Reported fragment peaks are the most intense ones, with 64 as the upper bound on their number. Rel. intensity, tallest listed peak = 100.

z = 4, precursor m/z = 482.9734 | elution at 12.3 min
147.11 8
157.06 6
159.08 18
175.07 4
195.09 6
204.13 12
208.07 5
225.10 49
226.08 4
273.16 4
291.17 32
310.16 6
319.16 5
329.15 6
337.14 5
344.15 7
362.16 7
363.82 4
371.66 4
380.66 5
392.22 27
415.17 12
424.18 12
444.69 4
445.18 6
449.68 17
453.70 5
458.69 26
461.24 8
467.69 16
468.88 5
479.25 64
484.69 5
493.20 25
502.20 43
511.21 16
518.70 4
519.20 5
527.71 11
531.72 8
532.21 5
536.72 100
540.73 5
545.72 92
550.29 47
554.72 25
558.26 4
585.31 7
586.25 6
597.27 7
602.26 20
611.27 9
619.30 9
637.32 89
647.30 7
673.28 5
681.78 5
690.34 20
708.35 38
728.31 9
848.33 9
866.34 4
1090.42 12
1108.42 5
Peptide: SHHSHSSSSSSLASASTSGK [99%]
Elemental formula: C75H121N27O33 | Calculated monoisotopic mass: 1927.8620 Da | Matched intensity: 73% | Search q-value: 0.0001 | From protein: Mediator of RNA polymerase II transcription subunit 1 (Med1, Q925J9) | Position in protein: 1096-1115 | Taxon: Mus musculus | Observed mass: 1927.864 Da | Residues whose order the peaks leave open: S1-H2, S4-H5
Identified fragments: 147.11 y1; 204.13 y2; 291.17 y3; 392.22 y4; 479.25 y5; 550.29 y6; 637.32 y7; 319.16 y7^2; 708.35 y8; 225.10 b2; 362.16 b3; 586.25 b5; 673.28 b6; 337.14 b6^2; 380.66 b7^2; 424.18 b8^2; 467.69 b9^2; 511.21 b10^2; 554.72 b11^2; 611.27 b12^2; 273.16 y3-H2O; 461.24 y5-H2O; 619.30 y7-H2O; 310.16 y7-H2O^2; 690.34 y8-H2O; 344.15 b3-H2O; 371.66 b7-H2O^2; 415.17 b8-H2O^2; 458.69 b9-H2O^2; 502.20 b10-H2O^2; 1090.42 b11-H2O; 545.72 b11-H2O^2; 602.26 b12-H2O^2; 558.26 a5; 157.06 int(SS-H2O); 159.08 int(AS); 175.07 int(SS)

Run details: This one is from Mus musculus. Sample details: strain: B16F10; material: cells; genotype: stable expression of TurboID-MFN2; extract: streptavidin pull-down of biotinylated proteins. Proteolytic enzyme: trypsin. Note that the data were acquired on Q Exactive with HCD fragmentation.